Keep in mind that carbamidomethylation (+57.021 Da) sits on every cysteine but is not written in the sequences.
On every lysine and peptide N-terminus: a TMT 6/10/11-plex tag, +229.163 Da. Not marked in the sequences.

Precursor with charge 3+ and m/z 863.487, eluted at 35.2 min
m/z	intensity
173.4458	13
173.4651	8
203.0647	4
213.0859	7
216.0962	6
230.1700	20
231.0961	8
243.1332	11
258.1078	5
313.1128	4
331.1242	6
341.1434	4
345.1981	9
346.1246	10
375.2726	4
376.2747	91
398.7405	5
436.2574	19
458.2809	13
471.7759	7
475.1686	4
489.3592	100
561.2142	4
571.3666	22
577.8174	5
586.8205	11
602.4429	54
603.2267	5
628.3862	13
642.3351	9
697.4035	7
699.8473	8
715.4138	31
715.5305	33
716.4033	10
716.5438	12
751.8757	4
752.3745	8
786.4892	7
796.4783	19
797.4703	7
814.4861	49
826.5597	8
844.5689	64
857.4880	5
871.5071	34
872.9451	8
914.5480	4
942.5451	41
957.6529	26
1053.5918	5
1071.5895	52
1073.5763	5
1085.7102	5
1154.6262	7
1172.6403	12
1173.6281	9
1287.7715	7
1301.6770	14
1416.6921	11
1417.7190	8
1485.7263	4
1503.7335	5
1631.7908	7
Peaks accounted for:
376.2747: y(1) +K
489.3592: y(2) +L
602.4429: y(3) +L
715.5305: y(4) +L
844.5689: y(5) +E
957.6529: y(6) +I
1085.7102: y(7) +Q
1287.7715: y(9) +DS
345.1981: b(1) +D
458.2809: b(2) +I
571.3666: b(3) +L
628.3862: b(4) +G
715.4138: b(5) +S
814.4861: b(6) +V
871.5071: b(7) +G
942.5451: b(8) +A
1071.5895: b(9) +E
1172.6403: b(10) +T
1301.6770: b(11) +E
1416.6921: b(12) +D
1503.7335: b(13) +S
1631.7908: b(14) +Q
826.5597: y(5)-H2O
697.4035: b(5)-H2O
796.4783: b(6)-H2O
1154.6262: b(10)-H2O
1485.7263: b(13)-H2O
786.4892: a(6)
914.5480: a(8)
857.4880: parent-H2O+++
203.0647: int(DS)
213.0859: int(ET-H2O)
216.0962: int(SQ)
231.0961: int(ET)
243.1332: int(IE)
258.1078: int(GAE)
313.1128: int(DSQ-H2O)
331.1242: int(DSQ)
346.1246: int(TED)
475.1686: int(ETED)
230.1700: tag ion
Call: DILGSVGAETEDSQIELLLK (very high)
Modified residues: only the fixed ones | Molecular formula: C108[13C]8H196N24[15N]2O39 | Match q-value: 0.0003 | Precursor neutral mass: 2587.439 Da

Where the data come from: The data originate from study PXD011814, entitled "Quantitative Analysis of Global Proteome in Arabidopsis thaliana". Species sampled: Arabidopsis thaliana. The sample: material: seedling. The peptides come from proteins digested with trypsin. Fragmentation was carried out by HCD, with Q Exactive as the instrument.